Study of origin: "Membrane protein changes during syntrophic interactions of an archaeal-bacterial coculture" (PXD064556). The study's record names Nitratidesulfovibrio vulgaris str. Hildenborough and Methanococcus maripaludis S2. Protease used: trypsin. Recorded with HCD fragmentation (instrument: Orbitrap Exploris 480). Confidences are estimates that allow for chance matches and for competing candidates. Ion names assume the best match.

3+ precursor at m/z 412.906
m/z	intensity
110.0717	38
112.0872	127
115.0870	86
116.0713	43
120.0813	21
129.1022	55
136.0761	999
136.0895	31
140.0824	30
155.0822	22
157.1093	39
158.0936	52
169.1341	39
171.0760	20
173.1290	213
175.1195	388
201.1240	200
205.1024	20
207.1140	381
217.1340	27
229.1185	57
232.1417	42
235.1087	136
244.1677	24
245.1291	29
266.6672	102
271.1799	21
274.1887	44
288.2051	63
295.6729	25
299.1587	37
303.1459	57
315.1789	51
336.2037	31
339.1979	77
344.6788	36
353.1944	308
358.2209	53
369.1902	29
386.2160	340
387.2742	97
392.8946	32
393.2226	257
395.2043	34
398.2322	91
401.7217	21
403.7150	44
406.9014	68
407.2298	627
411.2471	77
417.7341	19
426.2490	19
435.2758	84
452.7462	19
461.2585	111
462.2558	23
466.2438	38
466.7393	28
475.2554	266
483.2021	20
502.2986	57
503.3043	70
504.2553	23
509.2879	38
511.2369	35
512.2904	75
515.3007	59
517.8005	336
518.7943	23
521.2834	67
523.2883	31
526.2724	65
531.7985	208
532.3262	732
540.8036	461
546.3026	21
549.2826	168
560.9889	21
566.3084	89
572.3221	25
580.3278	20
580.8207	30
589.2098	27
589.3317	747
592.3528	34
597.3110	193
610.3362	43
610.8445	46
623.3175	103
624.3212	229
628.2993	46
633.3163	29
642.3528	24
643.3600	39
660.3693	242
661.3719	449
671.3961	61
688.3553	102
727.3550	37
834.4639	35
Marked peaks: 175.1195 is y1+; 288.2051 is y2+; 435.2758 is y3+; 532.3262 is y4+; 266.6672 is y4++; 426.2490 is y6++; 512.2904 is y8++; 540.8036 is y9++; 315.1789 is b3+; 158.0936 is b3++; 386.2160 is b4+; 549.2826 is b5+; 353.1944 is b6++; 401.7217 is b7++; 475.2554 is b8++; 531.7985 is b9++; 157.1093 is y1-H2O+; 271.1799 is y2-NH3+; 515.3007 is y4-NH3+; 671.3961 is y5-NH3+; 336.2037 is y5-NH3++; 834.4639 is y6-NH3+; 417.7341 is y6-NH3++; 369.1902 is b4-NH3+; 688.3553 is b6-NH3+; 344.6788 is b6-NH3++; 466.7393 is b8-NH3++; 523.2883 is b9-NH3++; 358.2209 is a4+; 521.2834 is a5+; 406.9014 is precursor-H2O+++; 407.2298 is precursor-NH3+++; 207.1140 is internal-AY-CO; 217.1340 is internal-PF-CO; 235.1087 is internal-AY; 245.1291 is internal-PF; 112.0872 is immonium R-NH3; 120.0813 is immonium F; 136.0761 is immonium Y
Putative peptide: RGTAYRPFLR (confident)
PTMs: none | Formula: C56H89N19O13 | Matched intensity: 55% | Bond coverage: 9 of 9 | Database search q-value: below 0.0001